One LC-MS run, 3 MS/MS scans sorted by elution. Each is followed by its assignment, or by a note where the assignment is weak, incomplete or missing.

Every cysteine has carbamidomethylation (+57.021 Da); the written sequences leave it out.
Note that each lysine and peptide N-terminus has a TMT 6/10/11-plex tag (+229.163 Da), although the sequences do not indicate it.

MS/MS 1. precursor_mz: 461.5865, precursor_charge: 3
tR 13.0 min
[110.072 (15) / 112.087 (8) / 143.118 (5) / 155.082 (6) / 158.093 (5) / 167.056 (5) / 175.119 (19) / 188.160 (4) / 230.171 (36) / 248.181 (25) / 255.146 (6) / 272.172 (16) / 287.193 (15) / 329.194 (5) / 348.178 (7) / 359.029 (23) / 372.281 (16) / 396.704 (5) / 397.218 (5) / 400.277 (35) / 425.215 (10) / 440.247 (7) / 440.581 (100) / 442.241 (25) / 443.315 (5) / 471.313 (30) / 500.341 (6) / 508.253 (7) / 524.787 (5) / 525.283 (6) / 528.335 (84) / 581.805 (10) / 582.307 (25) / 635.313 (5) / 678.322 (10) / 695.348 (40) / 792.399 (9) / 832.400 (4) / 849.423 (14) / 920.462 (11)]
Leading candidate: no reliable match

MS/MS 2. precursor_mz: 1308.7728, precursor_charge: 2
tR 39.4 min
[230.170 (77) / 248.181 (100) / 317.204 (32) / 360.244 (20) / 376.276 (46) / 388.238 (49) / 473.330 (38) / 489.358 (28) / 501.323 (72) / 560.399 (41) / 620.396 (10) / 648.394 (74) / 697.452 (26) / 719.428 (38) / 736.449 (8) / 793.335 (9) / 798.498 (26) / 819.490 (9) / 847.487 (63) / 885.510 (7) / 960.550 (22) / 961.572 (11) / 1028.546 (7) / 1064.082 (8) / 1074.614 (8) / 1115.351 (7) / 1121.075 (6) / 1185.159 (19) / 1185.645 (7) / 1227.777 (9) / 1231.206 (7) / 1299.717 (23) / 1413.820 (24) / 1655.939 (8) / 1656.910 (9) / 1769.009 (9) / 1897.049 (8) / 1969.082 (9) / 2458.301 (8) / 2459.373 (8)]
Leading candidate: none found

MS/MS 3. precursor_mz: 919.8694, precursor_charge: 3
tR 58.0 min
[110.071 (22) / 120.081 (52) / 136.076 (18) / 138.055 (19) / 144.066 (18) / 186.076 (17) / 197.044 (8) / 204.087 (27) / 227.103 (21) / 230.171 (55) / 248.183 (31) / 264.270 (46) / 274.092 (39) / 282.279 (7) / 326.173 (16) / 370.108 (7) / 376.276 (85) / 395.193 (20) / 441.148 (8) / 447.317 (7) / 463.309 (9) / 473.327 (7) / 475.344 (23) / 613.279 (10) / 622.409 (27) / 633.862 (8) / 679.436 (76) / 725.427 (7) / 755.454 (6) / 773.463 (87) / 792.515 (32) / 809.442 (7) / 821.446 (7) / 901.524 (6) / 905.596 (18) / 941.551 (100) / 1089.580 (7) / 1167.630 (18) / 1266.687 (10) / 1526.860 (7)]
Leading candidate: LTDTLPAPEVSEAVSLILGFVK
Certainty: probable, 90%
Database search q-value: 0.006; Order not fixed by the main ion series: L1-L5, P6-A7, P8-E9, V10-L16
Explained peaks:
| m/z | ion |
|---|---|
| 120.081 | Imm-F |
| 227.103 | int PE |
| 230.171 | tag ion |
| 326.173 | int PEV |
| 376.276 | y1 |
| 395.193 | int PAPE |
| 475.344 | y2 |
| 613.279 | int PEVSEA |
| 622.409 | y3 |
| 679.436 | y4 |
| 755.454 | b5-H2O |
| 773.463 | b5 |
| 792.515 | y5 |
| 905.596 | y6 |
| 941.551 | b7 |
| 1167.630 | b9 |

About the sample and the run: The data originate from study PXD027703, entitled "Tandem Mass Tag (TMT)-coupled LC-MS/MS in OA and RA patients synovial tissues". The sample was taken from Homo sapiens. Sample details: run type: fraction series; material: synovial tissue; mixed groups: rheumatoid arthritis pools and osteoarthritis pools; extract: high pH reversed-phase peptide fraction. The enzyme used for digestion was trypsin. Acquired on Q Exactive with HCD.